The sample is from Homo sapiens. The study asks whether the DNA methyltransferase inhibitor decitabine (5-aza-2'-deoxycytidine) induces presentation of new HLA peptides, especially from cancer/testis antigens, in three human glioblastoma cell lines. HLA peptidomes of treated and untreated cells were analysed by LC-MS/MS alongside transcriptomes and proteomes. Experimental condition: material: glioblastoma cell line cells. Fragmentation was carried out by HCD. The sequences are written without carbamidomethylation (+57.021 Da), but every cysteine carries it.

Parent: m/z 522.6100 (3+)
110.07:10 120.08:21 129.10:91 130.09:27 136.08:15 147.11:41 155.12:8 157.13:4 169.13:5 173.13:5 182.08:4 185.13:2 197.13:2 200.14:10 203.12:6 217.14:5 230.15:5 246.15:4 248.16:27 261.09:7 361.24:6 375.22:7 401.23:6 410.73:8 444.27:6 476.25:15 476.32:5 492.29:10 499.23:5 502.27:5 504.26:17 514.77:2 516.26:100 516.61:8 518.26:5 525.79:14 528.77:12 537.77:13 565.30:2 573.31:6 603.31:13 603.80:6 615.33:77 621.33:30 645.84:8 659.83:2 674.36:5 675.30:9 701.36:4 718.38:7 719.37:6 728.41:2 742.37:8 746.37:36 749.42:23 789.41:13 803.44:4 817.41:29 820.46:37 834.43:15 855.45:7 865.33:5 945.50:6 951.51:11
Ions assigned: 147.11 = y1 | 248.16 = y2 | 361.24 = y3 | 492.29 = y4 | 621.33 = y5 | 749.42 = y6 | 375.22 = y6(2+) | 820.46 = y7 | 410.73 = y7(2+) | 951.51 = y8 | 476.25 = y8(2+) | 525.79 = y9(2+) | 401.23 = b3 | 516.26 = b4 | 615.33 = b5 | 746.37 = b6 | 817.41 = b7 | 945.50 = b8 | 537.77 = b9(2+) | 659.83 = b11(2+) | 129.10 = y1-H2O | 130.09 = y1-NH3 | 230.15 = y2-H2O | 499.23 = b4-NH3 | 528.77 = b9-H2O(2+) | 701.36 = b12-H2O(2+) | 789.41 = a7 | 516.61 = precursor-H2O(3+) | 200.14 = int(AK) | 261.09 = int(EM) | 502.27 = int(KEML)
Putative peptide: RLMDVMAKEMLTK, probability 90%
Molecular formula: C66H120N18O19S3; Monoisotopic mass: 1564.8139 Da; Backbone bonds with an ion: 10 of 12; Protein's organism: Homo sapiens; Neutral mass: 1564.808 Da; Residues whose order the peaks leave open: R1-M3